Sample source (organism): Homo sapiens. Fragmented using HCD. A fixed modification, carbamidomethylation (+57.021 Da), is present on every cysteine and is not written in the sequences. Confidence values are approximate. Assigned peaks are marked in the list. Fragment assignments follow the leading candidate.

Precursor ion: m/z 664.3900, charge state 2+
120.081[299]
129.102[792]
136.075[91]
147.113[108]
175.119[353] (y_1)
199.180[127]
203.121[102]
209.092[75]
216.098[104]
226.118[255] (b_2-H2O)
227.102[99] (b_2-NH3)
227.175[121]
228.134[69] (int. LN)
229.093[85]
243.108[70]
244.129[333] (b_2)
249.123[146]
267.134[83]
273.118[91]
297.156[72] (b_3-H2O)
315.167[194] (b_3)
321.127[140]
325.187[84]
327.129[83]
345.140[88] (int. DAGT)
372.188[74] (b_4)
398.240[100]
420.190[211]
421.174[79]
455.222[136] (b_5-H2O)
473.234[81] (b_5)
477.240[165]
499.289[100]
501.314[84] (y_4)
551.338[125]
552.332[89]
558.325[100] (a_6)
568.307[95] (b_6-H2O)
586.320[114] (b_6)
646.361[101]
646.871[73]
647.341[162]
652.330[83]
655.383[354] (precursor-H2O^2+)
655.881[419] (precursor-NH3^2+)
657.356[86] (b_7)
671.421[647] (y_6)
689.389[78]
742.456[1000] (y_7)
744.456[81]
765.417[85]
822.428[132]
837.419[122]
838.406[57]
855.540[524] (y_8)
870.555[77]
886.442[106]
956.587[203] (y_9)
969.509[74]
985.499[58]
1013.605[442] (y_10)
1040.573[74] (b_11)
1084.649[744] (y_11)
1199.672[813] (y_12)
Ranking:
1. KDAGTIAGLNVLR | near certain, 99%
Modified residues: none; Precursor mass error: +2.6 ppm; Bond coverage: 10 of 12; Protein match: Heat shock cognate 71 kDa protein (HSPA8, P11142); Protein positions: 159-171; Protein's organism: Homo sapiens